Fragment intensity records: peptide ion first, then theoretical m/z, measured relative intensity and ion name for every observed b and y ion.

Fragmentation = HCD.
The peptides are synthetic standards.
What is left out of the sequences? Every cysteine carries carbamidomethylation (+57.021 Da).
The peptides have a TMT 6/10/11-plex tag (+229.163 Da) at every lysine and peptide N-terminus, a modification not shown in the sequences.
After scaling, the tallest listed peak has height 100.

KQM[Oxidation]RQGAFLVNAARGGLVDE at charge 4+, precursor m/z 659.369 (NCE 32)
148.060	63 <y1>
263.087	100 <y2>
294.218	10 <b1 2+>
362.156	5 <y3>
425.585	5 <b7 3+>
474.608	24 <b8 3+>
509.815	2 <b4 2+>
512.302	49 <b9 3+>
545.325	37 <b10 3+>
573.845	5 <b5 2+>
583.340	22 <b11 3+>
587.428	5 <b1>
602.355	10 <b6 2+>
637.874	7 <b7 2+>
682.731	5 <b14 3+>
711.408	46 <b8 2+>
720.746	10 <b16 3+>
745.384	5 <y7>
758.440	59 <b17 3+>
767.950	37 <b9 2+>
791.463	44 <b18 3+>
816.421	12 <y8>
817.484	10 <b10 2+>
829.805	32 <b19 3+>
874.506	2 <b11 2+>
887.458	15 <y9>
1001.501	34 <y10>
1100.569	7 <y11>

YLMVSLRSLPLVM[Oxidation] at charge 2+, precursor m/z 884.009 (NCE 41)
166.053	37 <y1>
265.122	20 <y2>
393.234	100 <b1>
506.318	86 <b2>
546.826	36 <b7 2+>
590.341	36 <b8 2+>
637.358	86 <b3>
646.884	31 <b9 2+>
695.410	45 <b10 2+>
736.427	51 <b4>
751.952	67 <b11 2+>
801.486	18 <b12 2+>
823.459	54 <b5>
936.543	25 <b6>

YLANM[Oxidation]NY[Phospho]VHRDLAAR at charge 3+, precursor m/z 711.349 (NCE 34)
175.119	86 <y1>
246.156	11 <y2>
317.193	17 <y3>
351.206	16 <y6 2+>
393.234	50 <b1>
419.736	37 <y7 2+>
430.277	100 <y4>
469.270	11 <y8 2+>
506.318	30 <b2>
545.304	34 <y5>
577.355	26 <b3>
590.785	7 <y9 2+>
647.806	14 <y10 2+>
691.398	34 <b4>
701.405	5 <y6>
851.884	16 <b11 2+>
979.463	9 <b14 2+>

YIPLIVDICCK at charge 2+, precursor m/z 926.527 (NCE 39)
376.276	9 <y1>
393.234	100 <b1>
506.318	58 <b2>
536.306	10 <y2>
603.370	2 <b3>
673.872	1 <y9 2+>
696.337	19 <y3>
716.454	10 <b4>
809.421	20 <y4>
829.539	6 <b5>
924.448	12 <y5>
928.607	2 <b6>
1023.516	11 <y6>
1043.634	5 <b7>
1136.600	5 <y7>
1156.718	1 <b8>
1249.685	2 <y8>
1346.737	20 <y9>
1459.821	2 <y10>

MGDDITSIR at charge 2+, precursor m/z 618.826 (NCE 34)
175.119	62 <y1>
288.203	7 <y2>
361.211	18 <b1>
375.235	5 <y3>
418.232	4 <b2>
476.283	6 <y4>
533.259	42 <b3>
589.367	89 <y5>
648.286	100 <b4>
704.394	40 <y6>
761.370	19 <b5>
819.421	4 <y7>
862.418	18 <b6>
876.442	20 <y8>
949.450	21 <b7>
1062.534	12 <b8>

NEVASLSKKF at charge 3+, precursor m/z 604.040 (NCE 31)
166.086	13 <y1>
344.213	27 <b1>
440.805	17 <y3 2+>
473.256	81 <b2>
484.321	33 <y4 2+>
523.344	31 <y2>
540.863	17 <y5 2+>
572.324	50 <b3>
584.379	44 <y6 2+>
619.897	90 <y7 2+>
643.361	33 <b4>
644.387	31 <b8 2+>
669.431	100 <y8 2+>
730.393	23 <b5>
733.953	67 <y9 2+>
843.477	17 <b6>
880.602	15 <y3>
967.634	19 <y4>
1167.750	10 <y6>

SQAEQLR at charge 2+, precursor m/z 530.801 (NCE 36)
175.119	90 <y1>
288.203	4 <y2>
317.202	19 <b1>
416.262	26 <y3>
445.261	27 <b2>
516.298	53 <b3>
645.341	87 <b4>
744.400	9 <y6>
773.399	100 <b5>
886.483	28 <b6>

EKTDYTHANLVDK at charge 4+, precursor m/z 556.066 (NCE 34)
376.276	48 <y1>
430.573	7 <y9 3+>
445.243	37 <b7 3+>
466.776	32 <b4 2+>
468.922	27 <b8 3+>
491.303	79 <y2>
506.937	93 <b9 3+>
513.301	4 <y7 2+>
544.631	24 <b10 3+>
548.308	19 <b5 2+>
577.654	4 <b11 3+>
590.371	54 <y3>
598.832	100 <b6 2+>
615.996	5 <b12 3+>
667.361	25 <b7 2+>
702.880	6 <b8 2+>
759.901	6 <b9 2+>
817.498	18 <y5>
888.535	6 <y6>

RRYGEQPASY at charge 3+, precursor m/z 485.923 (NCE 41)
182.081	67 <y1>
269.113	21 <y2>
271.690	3 <b2 2+>
381.732	8 <b4 2+>
386.271	4 <b1>
446.254	100 <b5 2+>
510.283	81 <b6 2+>
558.809	26 <b7 2+>
594.328	11 <b8 2+>
891.500	6 <b5>

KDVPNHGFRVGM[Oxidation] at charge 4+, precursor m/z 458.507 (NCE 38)
166.053	4 <y1>
223.075	2 <y2>
294.218	3 <b1 2+>
344.168	5 <y9 3+>
351.731	100 <b2 2+>
383.898	3 <b6 3+>
401.265	46 <b3 2+>
402.905	5 <b7 3+>
410.200	5 <y7 2+>
449.792	11 <b4 2+>
451.927	1 <b8 3+>
503.961	2 <b9 3+>
506.813	76 <b5 2+>
555.991	1 <b11 3+>
575.343	2 <b6 2+>
625.313	4 <y5>
677.388	2 <b8 2+>
682.334	15 <y6>
702.455	4 <b2>
801.523	1 <b3>

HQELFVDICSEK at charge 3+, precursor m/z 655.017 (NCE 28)
296.679	1 <y3 2+>
312.669	8 <b3 2+>
367.229	2 <b1>
369.211	32 <b4 2+>
376.276	16 <y1>
376.694	16 <y4 2+>
433.236	5 <y5 2+>
442.745	31 <b5 2+>
492.279	12 <b6 2+>
495.288	2 <b2>
505.318	16 <y2>
540.284	1 <y7 2+>
549.793	100 <b7 2+>
592.350	53 <y3>
606.335	6 <b8 2+>
624.330	7 <b3>
686.350	3 <b9 2+>
737.414	13 <b4>
752.381	50 <y4>
865.465	8 <y5>
884.483	12 <b5>
980.492	13 <y6>
983.551	8 <b6>
1079.560	3 <y7>
1098.578	17 <b7>
1211.662	8 <b8>